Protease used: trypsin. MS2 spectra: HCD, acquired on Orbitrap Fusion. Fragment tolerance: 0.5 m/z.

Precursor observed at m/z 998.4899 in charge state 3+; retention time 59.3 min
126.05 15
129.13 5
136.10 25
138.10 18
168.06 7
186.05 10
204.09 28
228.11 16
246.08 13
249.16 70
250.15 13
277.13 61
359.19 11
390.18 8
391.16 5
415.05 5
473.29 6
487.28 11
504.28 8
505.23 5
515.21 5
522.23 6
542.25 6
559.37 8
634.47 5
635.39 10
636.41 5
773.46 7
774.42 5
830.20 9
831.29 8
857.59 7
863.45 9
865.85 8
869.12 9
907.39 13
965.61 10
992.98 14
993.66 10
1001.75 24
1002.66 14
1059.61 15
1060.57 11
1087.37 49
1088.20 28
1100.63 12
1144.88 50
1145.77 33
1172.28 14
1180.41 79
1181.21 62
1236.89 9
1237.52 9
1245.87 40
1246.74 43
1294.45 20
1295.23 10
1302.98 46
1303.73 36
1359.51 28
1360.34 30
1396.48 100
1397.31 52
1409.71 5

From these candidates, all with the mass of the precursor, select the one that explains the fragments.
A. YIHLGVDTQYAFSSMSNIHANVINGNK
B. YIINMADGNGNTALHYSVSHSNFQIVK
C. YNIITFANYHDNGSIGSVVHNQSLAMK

B, which is YIINMADGNGNTALHYSVSHSNFQIVK. For the b and y ions, the match counts are 4 for A, 19 for B and 6 for C.

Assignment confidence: 0.99
Peak assignments: [(129.13, "y1-H2O"), (136.10, "Y immonium"), (228.11, "y2-H2O"), (246.08, "y2"), (249.16, "a2"), (277.13, "b2"), (359.19, "y3"), (390.18, "b3"), (487.28, "y4"), (504.28, "b4"), (634.47, "y5"), (635.39, "b5"), (636.41, "b5 M+1"), (773.46, "y13^2"), (830.20, "y14^2"), (865.85, "y15^2 or b16-H2O^2"), (869.12, "y24^3"), (1001.75, "y18^2"), (1059.61, "y9"), (1060.57, "y9 M+1"), (1087.37, "y20^2"), (1144.88, "y21^2"), (1180.41, "y22^2"), (1245.87, "y23^2 or y11"), (1302.98, "y24^2"), (1359.51, "y25^2")]